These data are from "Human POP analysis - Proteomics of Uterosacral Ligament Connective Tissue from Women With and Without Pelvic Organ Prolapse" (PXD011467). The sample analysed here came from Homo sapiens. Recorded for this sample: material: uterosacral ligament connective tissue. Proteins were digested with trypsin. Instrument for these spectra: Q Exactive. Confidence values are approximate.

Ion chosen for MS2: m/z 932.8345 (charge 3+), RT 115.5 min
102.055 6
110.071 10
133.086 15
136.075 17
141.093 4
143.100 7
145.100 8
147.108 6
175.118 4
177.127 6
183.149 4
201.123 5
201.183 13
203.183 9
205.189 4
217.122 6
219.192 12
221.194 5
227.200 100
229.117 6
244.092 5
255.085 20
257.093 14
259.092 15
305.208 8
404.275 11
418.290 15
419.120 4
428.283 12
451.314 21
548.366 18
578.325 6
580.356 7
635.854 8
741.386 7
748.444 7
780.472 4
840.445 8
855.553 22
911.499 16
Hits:
* (itraq8)-LSGSVYC(cam)EEVDIDAVPPLPK(itraq8), very likely
Calculated monoisotopic mass: 2795.4877 Da
Precursor mass error: -2.1 ppm
Share of listed intensity explained: 31%
Protein: Mimecan (OGN, P20774)
Position in protein: 100-119
Species: Homo sapiens
Precursor neutral mass: 2795.482 Da
Peptide ends: one end was not made by the enzyme
Order not shown by the fragments: S2-V5, C7-V15, P16-L18
Labelled peaks: y1 +K(itraq8) at 451.314 | y2 +P at 548.366 | y5 +PPL at 855.553 | y5^2+ at 428.283 | b1 +(itraq8)-L at 418.290 | b5 at 748.444 | b6 +Y at 911.499 | int C(cam)EE at 419.120 | immonium E at 102.055 | immonium Y at 136.075 | intact tag at 305.208